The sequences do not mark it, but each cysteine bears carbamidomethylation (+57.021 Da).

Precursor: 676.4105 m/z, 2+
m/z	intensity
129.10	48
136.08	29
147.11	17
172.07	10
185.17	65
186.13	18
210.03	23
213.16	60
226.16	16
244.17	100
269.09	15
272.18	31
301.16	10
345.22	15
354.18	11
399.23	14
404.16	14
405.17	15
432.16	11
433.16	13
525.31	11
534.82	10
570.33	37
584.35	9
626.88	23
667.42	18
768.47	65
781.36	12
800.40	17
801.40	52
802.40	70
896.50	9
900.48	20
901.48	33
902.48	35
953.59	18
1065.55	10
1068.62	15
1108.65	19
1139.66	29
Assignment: VLADGKPVNLTPK [secure, 99%]
Formula: C61H106N16O18; Mass error: +14.3 ppm; Matched intensity: 57%; Backbone bonds with an ion: 8 of 12; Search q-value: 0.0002; Species: Carnobacterium maltaromaticum; Precursor neutral mass: 1350.806 Da; Order not fixed by the main ion series: G5-K6, P7-L10
Annotated peaks: 129.10 -> y1-H2O, 147.11 -> y1, 185.17 -> a2, 186.13 -> GK internal, 213.16 -> b2, 226.16 -> y2-H2O, 244.17 -> y2, 301.16 -> DGK internal, 345.22 -> y3, 399.23 -> b4, 525.31 -> PVNLT internal, 534.82 -> y10^2, 570.33 -> y11^2, 584.35 -> b6, 626.88 -> y12^2, 768.47 -> y7, 953.59 -> y9, 1068.62 -> y10, 1108.65 -> b11, 1139.66 -> y11

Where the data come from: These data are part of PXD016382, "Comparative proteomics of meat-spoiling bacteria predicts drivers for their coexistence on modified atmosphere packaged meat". The sample: material: bacterial cells; medium: meat simulation medium; time: exponential growth phase. Proteins were cut into peptides with trypsin. For these measurements the instrument was Q Exactive HF-X and fragmentation was done by HCD.